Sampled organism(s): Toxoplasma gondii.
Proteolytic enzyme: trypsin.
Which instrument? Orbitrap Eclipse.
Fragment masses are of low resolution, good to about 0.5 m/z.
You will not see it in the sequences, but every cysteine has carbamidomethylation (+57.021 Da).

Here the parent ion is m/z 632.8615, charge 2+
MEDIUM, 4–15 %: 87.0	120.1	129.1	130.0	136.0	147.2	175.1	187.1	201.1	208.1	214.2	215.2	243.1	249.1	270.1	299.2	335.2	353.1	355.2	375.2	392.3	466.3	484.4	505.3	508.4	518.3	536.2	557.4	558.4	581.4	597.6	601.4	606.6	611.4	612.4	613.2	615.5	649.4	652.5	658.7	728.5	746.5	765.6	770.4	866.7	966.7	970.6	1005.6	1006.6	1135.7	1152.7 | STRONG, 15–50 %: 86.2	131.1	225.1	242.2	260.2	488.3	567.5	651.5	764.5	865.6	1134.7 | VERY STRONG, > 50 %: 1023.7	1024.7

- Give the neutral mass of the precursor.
  The value is 1263.708 Da, the product of (m/z − 1.00728) and 2.

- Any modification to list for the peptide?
  No, none.

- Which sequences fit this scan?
  LQGTTLYLDLK
Confidence: almost certain

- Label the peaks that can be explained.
  1023.7 y9
1024.7 y9 13C
242.2 b2
651.5 y5
567.5 y10-H2O^2
488.3 y4
260.2 y2
225.1 b2-NH3
764.5 y6
865.6 y7
1134.7 y10-NH3
375.2 y3
147.2 y1
966.7 y8
652.5 y5 13C
1005.6 b9
1135.7 y10-NH3 13C
866.7 y7 13C
214.2 a2
129.1 y1-H2O
765.6 y6 13C
746.5 y6-H2O
299.2 b3
136.0 imm(Y)

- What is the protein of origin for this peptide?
  Uncharacterized protein (TGME49_295420, A0A125YIK6), residues 81 to 91.

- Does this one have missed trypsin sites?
  The peptide contains none.

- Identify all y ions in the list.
  y1, y2, y3, y4, y5, y6, y7, y8 and y9.